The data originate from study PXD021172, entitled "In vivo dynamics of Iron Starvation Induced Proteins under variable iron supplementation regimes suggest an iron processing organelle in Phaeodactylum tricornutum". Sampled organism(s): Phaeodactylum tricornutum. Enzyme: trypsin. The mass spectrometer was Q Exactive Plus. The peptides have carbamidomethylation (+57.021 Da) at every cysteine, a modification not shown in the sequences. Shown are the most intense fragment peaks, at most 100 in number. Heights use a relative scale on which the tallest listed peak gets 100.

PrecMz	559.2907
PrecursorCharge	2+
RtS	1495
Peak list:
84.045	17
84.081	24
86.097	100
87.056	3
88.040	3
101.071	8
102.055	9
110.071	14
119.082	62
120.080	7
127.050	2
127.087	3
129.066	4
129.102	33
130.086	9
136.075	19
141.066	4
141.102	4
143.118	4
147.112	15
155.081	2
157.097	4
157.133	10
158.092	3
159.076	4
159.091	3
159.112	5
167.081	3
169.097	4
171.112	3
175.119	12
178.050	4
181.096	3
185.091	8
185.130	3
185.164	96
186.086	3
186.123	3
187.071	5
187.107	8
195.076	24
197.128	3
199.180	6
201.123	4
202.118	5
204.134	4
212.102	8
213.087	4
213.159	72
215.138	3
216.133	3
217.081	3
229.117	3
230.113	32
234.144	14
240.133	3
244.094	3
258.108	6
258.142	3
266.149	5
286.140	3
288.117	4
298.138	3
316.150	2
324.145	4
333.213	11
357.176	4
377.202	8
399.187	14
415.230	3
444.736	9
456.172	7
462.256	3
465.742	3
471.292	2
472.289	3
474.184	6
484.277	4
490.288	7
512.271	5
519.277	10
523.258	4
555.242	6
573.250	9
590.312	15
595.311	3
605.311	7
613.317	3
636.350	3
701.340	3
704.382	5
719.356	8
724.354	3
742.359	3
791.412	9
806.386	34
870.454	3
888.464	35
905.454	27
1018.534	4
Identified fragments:
y1 147.112
y3 377.202
y4 490.288
y5 605.311
y6 704.382
y7 791.412
y8 888.464
y8^2+ 444.736
b2 230.113
y1-H2O 129.102
y1-NH3 130.086
y2-H2O 258.142
y8-H2O 870.454
b2-H2O 212.102
b2-NH3 213.087
b7-NH3 724.354
a2 202.118
internal-PSVD 399.187
internal-PSVDL 512.271
internal-PSVDLT 613.317
Imm-E-H2O 84.045
Imm-K-NH3 84.081
Imm-L/I 86.097
Imm-D 88.040
Imm-Q 101.071
Imm-E 102.055
Best hit: TQPSVDLTEK - 99%
Modifications: none
Formula: C47H80N12O19
Calculated monoisotopic mass: 1116.5663 Da
Precursor error: +0.5 ppm
Bonds covered: 7 of 9
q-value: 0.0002
From protein: 40S ribosomal protein S8 (PTTT1_LOCUS1845, A0A8J9SD94)
Measured neutral mass: 1116.567 Da